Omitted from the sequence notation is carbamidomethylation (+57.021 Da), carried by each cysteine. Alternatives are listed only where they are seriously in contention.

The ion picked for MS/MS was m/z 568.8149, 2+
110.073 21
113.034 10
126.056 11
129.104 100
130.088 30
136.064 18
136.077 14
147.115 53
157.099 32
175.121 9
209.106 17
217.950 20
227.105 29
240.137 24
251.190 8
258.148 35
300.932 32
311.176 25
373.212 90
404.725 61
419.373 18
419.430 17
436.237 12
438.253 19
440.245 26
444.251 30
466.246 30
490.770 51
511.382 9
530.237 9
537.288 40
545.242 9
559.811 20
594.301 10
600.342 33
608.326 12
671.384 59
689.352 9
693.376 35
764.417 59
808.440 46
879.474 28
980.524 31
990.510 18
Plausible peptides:
- GVTAHAGVAPEK | very strong
Molecular formula: C49H81N15O16; Calculated mass: 1135.5986 Da; Error: +14.7 ppm; Explained intensity: 83%; Stretches of unproven order: G1-V2, P10-E11
Peak identities: 110.073 immonium H, 129.104 a(2), 130.088 y(1)-NH3, 147.115 y(1), 157.099 b(2), 209.106 AH internal, 227.105 PE internal, 240.137 b(3)-H2O, 258.148 b(3), 311.176 b(4)-H2O, 373.212 y(3), 404.725 y(8) 2+, 438.253 a(5), 440.245 y(9) 2+, 444.251 y(4), 466.246 b(5), 490.770 y(10) 2+, 537.288 b(6), 559.811 parent-H2O 2+, 594.301 b(7), 600.342 y(6), 671.384 y(7), 693.376 b(8), 764.417 b(9), 808.440 y(8), 879.474 y(9), 980.524 y(10), 990.510 b(11)

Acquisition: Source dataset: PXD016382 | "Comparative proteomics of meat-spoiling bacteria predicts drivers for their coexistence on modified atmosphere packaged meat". The sample: material: bacterial cells; medium: meat simulation medium; time: exponential growth phase. Proteolysis: trypsin. These are HCD spectra acquired on Q Exactive HF-X.